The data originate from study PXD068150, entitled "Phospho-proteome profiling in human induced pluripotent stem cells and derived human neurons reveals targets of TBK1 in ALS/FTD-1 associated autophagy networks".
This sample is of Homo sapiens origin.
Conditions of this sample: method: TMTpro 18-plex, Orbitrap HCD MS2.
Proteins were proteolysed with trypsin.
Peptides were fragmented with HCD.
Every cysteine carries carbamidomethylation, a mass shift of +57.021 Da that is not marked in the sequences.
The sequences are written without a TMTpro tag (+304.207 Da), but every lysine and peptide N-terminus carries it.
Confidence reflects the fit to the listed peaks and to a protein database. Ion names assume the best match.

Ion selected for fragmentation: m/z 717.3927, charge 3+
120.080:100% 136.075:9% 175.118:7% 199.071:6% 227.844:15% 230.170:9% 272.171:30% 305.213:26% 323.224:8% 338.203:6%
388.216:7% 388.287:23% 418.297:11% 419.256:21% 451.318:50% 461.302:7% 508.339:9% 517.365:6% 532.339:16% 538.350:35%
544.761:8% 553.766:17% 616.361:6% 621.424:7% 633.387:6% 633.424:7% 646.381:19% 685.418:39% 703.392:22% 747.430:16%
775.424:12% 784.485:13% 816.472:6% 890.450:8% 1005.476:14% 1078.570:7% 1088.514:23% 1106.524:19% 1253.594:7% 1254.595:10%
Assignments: 451.32: y1 +K | 538.35: y2 +S | 685.42: y3 +F | 784.49: y4 +V | 419.26: b1 +N | 532.34: b2 +L | 646.38: b3 +N | 775.42: b4 +E | 890.45: b5 +D | 1005.48: b6 +D | 1106.52: b7 +T | 1253.59: b8 +F | 1088.51: b7-H2O | 747.43: a4 | 120.08: Imm-F | 305.21: tag ion | 1254.60: b8 13C
Top candidate: NLNEDDTFLVFSK (confident)
Elemental formula: C85[13C]14H154N18[15N]4O30; Calculated monoisotopic mass: 2149.1552 Da; Mass error: +0.5 ppm; Share of listed intensity explained: 64%; Bond coverage: 12 of 12; Species: Homo sapiens; Precursor neutral mass: 2149.156 Da; Order not fixed by the main ion series: none